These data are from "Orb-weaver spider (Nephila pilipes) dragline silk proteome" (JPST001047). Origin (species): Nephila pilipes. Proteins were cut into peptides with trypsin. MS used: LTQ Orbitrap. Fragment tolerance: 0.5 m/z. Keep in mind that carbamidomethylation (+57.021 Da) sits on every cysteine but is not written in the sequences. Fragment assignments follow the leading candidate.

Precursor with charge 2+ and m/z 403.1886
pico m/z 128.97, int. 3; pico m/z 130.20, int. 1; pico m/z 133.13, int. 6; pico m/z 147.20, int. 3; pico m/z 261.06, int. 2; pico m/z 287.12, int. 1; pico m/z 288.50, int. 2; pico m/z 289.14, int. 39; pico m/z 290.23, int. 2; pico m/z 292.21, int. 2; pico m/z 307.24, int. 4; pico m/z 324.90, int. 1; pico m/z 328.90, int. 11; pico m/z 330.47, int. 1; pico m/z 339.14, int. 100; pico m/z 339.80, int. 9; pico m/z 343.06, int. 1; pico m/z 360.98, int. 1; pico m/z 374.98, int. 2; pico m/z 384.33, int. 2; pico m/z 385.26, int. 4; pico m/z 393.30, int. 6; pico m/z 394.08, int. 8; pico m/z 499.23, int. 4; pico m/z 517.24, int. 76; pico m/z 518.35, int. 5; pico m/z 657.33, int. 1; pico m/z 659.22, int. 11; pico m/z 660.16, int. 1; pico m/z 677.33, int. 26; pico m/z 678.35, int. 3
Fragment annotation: y1 +K 147.20 | y2 +C 307.24 | y4 +PI 517.24 | y5 +C 677.33 | y5++ 339.14 | b3 +GAC 289.14 | b5 +PI 499.23 | b6 +C 659.22 | p-H2O++ 394.08 | y4 isotope 518.35 | b6 isotope 660.16 | y5 isotope 678.35
Peptide call: GACPICK (99%)
Calculated monoisotopic mass: 804.3622 Da; Explained intensity: 83%; Bonds covered: 4 of 6; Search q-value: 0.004; From protein: Spider venom protein (NPIL_275751, A0A8X6U5C5); Residues: 501-507; Protein's organism: Nephila pilipes; Termini: one end was not made by the enzyme